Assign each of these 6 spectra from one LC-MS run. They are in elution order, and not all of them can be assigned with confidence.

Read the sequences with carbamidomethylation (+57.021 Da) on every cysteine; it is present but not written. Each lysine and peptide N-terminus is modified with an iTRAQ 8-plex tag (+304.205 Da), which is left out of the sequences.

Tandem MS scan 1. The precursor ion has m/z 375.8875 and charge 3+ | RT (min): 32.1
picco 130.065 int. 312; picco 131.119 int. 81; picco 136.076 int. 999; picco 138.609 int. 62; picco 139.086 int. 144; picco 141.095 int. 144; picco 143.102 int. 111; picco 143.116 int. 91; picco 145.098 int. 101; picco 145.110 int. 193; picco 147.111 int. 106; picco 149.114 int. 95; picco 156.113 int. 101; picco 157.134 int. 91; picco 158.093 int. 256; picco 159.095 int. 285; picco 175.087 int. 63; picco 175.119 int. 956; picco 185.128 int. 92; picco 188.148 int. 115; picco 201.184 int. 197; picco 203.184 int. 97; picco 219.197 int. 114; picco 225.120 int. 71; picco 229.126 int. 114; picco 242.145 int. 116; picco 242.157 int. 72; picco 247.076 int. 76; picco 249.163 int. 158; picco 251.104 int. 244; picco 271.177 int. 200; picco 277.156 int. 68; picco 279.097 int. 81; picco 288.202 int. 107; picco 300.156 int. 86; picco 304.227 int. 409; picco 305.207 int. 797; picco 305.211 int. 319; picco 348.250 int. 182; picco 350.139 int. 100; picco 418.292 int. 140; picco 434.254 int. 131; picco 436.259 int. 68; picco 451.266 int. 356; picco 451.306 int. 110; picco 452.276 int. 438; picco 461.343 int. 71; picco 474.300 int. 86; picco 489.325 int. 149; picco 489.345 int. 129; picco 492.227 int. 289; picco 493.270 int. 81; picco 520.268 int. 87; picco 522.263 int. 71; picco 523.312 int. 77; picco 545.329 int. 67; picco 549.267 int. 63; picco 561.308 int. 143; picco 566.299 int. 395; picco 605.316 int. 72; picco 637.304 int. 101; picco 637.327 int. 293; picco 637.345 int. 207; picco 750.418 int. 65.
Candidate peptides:
1. AIADYLR [weak, 50%]
2. ALADYIR [weak, 50%]
The sequence fits with Ile and with Leu.
Observed mass: 1124.641 Da
Peak labels (first sequence):
y(1) +R 175.119
y(2) +L 288.202
y(3) +Y 451.266
y(4) +D 566.299
y(5) +A 637.327
y(6) +I 750.418
b(2) +AI 489.325
y(1)-NH3 158.093
y(2)-NH3 271.177
y(4)-NH3 549.267
a(1) 348.250
a(2) 461.343
internal-IAD 300.156
immonium Y 136.076
intact tag 305.211

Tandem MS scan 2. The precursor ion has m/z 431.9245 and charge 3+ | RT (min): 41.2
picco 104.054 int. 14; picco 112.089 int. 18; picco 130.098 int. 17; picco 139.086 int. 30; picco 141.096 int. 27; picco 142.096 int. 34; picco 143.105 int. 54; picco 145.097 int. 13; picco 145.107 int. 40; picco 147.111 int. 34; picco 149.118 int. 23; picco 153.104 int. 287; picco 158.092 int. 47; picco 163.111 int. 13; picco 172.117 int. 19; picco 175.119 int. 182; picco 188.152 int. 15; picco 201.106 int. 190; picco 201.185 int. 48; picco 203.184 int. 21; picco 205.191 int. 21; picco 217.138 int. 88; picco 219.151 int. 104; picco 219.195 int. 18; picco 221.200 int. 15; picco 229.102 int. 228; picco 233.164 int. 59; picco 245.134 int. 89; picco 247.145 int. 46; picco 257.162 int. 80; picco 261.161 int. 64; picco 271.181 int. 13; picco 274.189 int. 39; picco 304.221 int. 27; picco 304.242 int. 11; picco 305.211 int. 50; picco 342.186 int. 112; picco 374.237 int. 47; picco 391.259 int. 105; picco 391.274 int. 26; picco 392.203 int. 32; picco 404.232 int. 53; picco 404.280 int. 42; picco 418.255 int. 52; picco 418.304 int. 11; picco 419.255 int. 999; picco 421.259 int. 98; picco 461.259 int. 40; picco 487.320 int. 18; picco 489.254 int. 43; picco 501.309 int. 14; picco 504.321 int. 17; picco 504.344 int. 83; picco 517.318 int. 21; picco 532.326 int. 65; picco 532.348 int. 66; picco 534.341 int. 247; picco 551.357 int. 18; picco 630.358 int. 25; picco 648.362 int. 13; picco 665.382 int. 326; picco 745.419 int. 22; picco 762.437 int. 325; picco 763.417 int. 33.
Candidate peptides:
1. NIPMLFVR [very strong, 99%]
Modified residues: only the fixed ones; Molecular formula: C53[13C]7H100N15[15N]O13S; Calculated monoisotopic mass: 1292.7582 Da; Error: -5.0 ppm; Cleavages seen: 7 of 7; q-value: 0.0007; From protein: U6 snRNA-associated Sm-like protein LSm3 (LSM3, A0ABI7XAI8); Protein positions: 82-89; Taxon: Felis catus; Observed mass: 1292.752 Da
Peak labels:
y(1) +R 175.119
y(2) +V 274.189
y(3) +F 421.259
y(4) +L 534.341
y(5) +M 665.382
y(6) +P 762.437
b(1) +N 419.255
b(2) +I 532.348
y(1)-NH3 158.092
y(2)-NH3 257.162
y(3)-NH3 404.232
y(4)-NH3 517.318
y(5)-NH3 648.362
y(6)-NH3 745.419
a(1) 391.259
a(2) 504.344
internal-PM-CO 201.106
internal-ML-CO 217.138
internal-FV-CO 219.151
internal-PM 229.102
internal-LF-CO 233.164
internal-ML 245.134
internal-FV 247.145
internal-LF 261.161
internal-IPM 342.186
internal-MLF 392.203
internal-PMLF 489.254
immonium M 104.054
immonium R-NH3 112.089

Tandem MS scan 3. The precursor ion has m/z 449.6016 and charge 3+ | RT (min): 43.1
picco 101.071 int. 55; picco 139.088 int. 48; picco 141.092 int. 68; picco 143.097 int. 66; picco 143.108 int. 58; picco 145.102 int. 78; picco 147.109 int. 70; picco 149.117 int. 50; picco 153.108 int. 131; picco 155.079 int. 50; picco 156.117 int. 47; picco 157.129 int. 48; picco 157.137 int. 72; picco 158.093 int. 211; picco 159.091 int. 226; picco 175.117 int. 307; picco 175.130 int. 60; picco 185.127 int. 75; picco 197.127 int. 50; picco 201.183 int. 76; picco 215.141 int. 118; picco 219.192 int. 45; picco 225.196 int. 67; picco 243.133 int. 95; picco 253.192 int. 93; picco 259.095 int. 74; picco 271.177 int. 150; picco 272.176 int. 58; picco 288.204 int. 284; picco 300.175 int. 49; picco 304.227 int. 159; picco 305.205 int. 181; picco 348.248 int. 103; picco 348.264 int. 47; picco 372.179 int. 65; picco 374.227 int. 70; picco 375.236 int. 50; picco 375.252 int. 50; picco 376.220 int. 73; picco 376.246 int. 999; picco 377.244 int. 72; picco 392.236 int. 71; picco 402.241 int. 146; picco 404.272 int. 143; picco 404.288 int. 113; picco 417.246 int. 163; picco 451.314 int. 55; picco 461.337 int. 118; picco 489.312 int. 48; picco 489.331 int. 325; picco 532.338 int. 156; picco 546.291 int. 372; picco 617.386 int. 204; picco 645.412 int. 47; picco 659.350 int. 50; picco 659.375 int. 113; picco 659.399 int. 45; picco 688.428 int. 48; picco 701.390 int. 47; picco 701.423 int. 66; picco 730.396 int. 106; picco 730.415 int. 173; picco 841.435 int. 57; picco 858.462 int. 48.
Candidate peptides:
1. ALQALEELR [very strong, 99%]
Modified residues: only the fixed ones; Molecular formula: C52[13C]7H103N16[15N]O18; Calculated monoisotopic mass: 1345.7872 Da; Error: -3.1 ppm; Cleavages seen: 8 of 8; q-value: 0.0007; From protein: Plectin (PYGM, A0ABI7VTX6); Protein positions: 1920-1928; Taxon: Felis catus; Observed mass: 1345.783 Da
Peak labels:
y(1) +R 175.117
y(2) +L 288.204
y(3) +E 417.246
y(4) +E 546.291
y(5) +L 659.375
y(6) +A 730.415
y(7) +Q 858.462
b(1) +A 376.246
b(2) +L 489.331
b(3) +Q 617.386
b(4) +A 688.428
y(1)-NH3 158.093
y(2)-NH3 271.177
y(7)-NH3 841.435
a(1) 348.248
a(2) 461.337
internal-AL 185.127
internal-LE 243.133
immonium Q 101.071

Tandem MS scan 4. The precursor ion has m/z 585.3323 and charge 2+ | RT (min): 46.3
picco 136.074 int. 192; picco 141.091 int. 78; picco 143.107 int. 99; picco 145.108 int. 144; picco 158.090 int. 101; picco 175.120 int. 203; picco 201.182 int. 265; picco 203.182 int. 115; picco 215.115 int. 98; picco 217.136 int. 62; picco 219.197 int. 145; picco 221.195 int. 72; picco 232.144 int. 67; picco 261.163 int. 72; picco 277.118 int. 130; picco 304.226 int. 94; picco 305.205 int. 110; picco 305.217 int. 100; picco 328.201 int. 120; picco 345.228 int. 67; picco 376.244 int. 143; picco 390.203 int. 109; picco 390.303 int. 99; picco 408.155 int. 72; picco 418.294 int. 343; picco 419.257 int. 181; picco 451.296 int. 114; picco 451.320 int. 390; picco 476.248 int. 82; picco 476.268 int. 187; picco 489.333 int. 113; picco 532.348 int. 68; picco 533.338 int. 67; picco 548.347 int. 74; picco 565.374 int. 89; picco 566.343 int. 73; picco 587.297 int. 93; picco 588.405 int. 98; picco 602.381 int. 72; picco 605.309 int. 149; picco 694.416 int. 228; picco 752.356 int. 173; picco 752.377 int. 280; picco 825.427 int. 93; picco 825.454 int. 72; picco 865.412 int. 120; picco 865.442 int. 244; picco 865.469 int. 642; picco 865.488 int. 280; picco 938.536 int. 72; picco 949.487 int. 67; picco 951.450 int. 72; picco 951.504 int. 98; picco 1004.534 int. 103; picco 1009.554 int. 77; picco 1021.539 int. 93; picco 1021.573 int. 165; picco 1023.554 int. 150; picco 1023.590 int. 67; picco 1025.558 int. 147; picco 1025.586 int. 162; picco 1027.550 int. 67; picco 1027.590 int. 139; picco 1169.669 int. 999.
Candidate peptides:
1. LFEMLGR [very strong, 99%]
Modified residues: only the fixed ones; Molecular formula: C46[13C]7H88N13[15N]O13S; Calculated monoisotopic mass: 1168.6581 Da; Error: -6.9 ppm; Cleavages seen: 6 of 6; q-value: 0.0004; From protein: WASP actin nucleation promoting factor (WAS, A0ABI7W7Q1); Protein positions: 35-41; Taxon: Felis catus; Observed mass: 1168.650 Da
Peak labels:
y(1) +R 175.120
y(2) +G 232.144
y(3) +L 345.228
y(4) +M 476.268
y(5) +E 605.309
y(6) +F 752.377
b(1) +L 418.294
b(2) +F 565.374
b(3) +E 694.416
b(4) +M 825.454
b(5) +L 938.536
y(1)-NH3 158.090
y(2)-NH3 215.115
y(3)-NH3 328.201
y(5)-H2O 587.297
a(1) 390.303
precursor 1169.669
intact tag 305.217

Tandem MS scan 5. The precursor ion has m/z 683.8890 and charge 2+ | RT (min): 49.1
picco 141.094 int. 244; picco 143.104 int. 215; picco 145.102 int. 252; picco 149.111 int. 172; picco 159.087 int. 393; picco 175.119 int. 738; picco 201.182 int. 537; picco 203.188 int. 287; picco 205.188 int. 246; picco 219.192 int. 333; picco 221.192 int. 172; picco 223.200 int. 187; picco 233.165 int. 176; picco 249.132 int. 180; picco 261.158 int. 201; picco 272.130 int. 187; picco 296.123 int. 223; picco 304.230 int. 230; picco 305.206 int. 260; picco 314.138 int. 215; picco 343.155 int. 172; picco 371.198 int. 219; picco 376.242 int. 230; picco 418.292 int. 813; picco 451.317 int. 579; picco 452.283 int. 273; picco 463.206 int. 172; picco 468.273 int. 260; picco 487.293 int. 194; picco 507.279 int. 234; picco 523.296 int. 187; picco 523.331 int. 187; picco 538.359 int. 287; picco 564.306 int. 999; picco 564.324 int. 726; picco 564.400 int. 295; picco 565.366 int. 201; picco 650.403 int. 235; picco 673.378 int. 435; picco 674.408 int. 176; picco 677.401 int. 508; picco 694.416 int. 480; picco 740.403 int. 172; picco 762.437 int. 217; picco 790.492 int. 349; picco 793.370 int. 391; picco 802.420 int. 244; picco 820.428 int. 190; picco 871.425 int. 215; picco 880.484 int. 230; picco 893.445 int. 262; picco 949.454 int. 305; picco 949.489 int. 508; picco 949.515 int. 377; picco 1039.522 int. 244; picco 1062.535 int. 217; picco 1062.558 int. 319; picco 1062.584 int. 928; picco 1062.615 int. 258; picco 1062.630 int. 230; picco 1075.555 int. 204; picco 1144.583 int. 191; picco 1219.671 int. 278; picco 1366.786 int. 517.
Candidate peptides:
1. LFEWVVNR [very strong, 98%]
Modified residues: only the fixed ones; Molecular formula: C58[13C]7H99N16[15N]O15; Calculated monoisotopic mass: 1365.7712 Da; Error: -5.6 ppm; Cleavages seen: 5 of 7; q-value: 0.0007; From protein: Myosin IG (MYO1G, A0ABI7XAK1); Protein positions: 416-423; Taxon: Felis catus; Observed mass: 1365.763 Da
Peak labels:
y(1) +R 175.119
y(4) +VVN 487.293
y(5) +W 673.378
y(6) +E 802.420
y(7) +F 949.489
b(1) +L 418.292
b(2) +F 565.366
b(3) +E 694.416
b(4) +W 880.484
precursor 1366.786

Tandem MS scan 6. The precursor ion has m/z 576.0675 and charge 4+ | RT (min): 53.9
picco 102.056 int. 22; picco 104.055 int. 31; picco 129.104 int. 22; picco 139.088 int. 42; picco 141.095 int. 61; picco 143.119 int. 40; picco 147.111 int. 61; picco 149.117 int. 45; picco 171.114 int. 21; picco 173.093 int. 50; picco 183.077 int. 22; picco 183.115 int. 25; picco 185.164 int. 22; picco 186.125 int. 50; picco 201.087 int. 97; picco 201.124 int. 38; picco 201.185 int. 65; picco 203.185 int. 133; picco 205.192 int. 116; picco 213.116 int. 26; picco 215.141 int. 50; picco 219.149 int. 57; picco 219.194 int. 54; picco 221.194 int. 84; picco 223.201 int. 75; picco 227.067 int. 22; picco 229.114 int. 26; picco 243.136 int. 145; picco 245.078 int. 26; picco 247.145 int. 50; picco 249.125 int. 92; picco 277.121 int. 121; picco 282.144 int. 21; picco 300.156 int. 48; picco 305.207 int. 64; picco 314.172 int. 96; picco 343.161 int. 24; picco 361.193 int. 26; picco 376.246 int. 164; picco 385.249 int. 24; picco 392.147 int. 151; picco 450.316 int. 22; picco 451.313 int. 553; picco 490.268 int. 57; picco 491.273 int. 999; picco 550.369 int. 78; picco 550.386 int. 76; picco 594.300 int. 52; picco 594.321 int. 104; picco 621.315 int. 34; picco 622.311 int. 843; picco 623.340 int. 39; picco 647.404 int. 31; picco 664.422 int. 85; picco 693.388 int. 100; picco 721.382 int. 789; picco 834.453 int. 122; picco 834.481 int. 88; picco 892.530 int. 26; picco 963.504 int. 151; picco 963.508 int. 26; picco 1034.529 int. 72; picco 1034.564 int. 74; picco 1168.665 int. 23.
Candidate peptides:
1. ADMVIEAVFEDLNVK [very strong, 99%]
Modified residues: only the fixed ones; Molecular formula: C89[13C]14H169N23[15N]2O31S; Calculated monoisotopic mass: 2300.2547 Da; Error: -6.0 ppm; Cleavages seen: 12 of 14; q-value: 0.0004; From protein: enoyl-CoA hydratase (HADHA, A0ABI7XMS2); Protein positions: 441-455; Taxon: Felis catus; Observed mass: 2300.241 Da
Peak labels:
y(1) +K 451.313
y(2) +V 550.386
y(3) +N 664.422
y(5) +DL 892.530
y(7) +FE 1168.665
b(1) +A 376.246
b(2) +D 491.273
b(3) +M 622.311
b(4) +V 721.382
b(5) +I 834.481
b(6) +E 963.508
b(7) +A 1034.564
y(3)-NH3 647.404
a(3) 594.321
a(4) 693.388
internal-EA-CO 173.093
internal-EA 201.087
internal-VF-CO 219.149
internal-VF 247.145
internal-EAV-H2O 282.144
internal-EAV 300.156
internal-DLN 343.161
immonium M 104.055

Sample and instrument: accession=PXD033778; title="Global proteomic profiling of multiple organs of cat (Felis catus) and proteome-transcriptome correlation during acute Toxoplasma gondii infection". Biological source: Felis catus. The protein sample was treated with trypsin for digestion. Instrument = TripleTOF 5600.